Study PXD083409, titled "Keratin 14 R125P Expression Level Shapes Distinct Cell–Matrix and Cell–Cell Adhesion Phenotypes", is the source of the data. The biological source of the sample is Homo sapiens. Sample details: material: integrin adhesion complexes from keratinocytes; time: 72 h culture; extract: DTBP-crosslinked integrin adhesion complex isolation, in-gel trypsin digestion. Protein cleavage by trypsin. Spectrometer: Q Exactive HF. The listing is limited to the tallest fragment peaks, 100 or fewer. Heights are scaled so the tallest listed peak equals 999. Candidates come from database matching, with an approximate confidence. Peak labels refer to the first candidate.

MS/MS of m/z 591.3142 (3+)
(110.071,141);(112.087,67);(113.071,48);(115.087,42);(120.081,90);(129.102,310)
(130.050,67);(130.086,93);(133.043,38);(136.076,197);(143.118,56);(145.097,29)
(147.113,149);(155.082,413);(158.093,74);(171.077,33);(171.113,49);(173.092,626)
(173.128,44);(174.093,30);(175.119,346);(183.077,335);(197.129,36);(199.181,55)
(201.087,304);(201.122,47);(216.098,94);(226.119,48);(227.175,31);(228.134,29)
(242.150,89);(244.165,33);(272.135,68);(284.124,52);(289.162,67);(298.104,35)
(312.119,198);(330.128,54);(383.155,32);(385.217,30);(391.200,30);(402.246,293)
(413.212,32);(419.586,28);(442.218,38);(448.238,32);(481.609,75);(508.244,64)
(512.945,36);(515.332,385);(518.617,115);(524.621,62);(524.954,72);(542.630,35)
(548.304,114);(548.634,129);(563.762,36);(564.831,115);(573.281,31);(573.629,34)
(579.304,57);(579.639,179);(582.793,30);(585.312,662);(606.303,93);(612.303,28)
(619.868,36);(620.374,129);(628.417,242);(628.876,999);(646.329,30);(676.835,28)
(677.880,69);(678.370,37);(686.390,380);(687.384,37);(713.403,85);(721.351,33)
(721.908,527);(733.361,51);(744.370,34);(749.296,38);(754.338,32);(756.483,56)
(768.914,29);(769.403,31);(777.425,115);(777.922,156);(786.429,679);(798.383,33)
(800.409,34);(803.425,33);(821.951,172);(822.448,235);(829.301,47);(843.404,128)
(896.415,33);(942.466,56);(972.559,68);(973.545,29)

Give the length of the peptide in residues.
Its length is 15 residues.

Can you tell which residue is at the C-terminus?
Arginine (R).

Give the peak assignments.
175.12	y1
289.16	y2
402.25	y3
515.33	y4
628.42	y5
756.48	y6
972.56	y8
564.83	y9²⁺
628.88	y10²⁺
686.39	y11²⁺
721.91	y12²⁺
481.61	y12³⁺
786.43	y13²⁺
524.62	y13³⁺
821.95	y14²⁺
548.30	y14³⁺
201.09	b2
330.13	b3
158.09	y1-NH3
272.14	y2-NH3
385.22	y3-NH3
619.87	y10-H2O²⁺
677.88	y11-NH3²⁺
713.40	y12-NH3²⁺
777.43	y13-H2O²⁺
777.92	y13-NH3²⁺
183.08	b2-H2O
312.12	b3-H2O
383.16	b4-H2O
563.76	b10-H2O²⁺
173.09	a2
585.31	p-H2O³⁺
199.18	int(LL-CO)
216.10	int(SQ)
227.18	int(LL)
228.13	int(LN)
242.15	int(QL)
112.09	imm. R-NH3
524.95	y13³⁺ M+1
548.63	y14³⁺ M+1
822.45	y14²⁺ M+1

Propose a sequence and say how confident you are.
EAEADKRESQLLLNR (99%)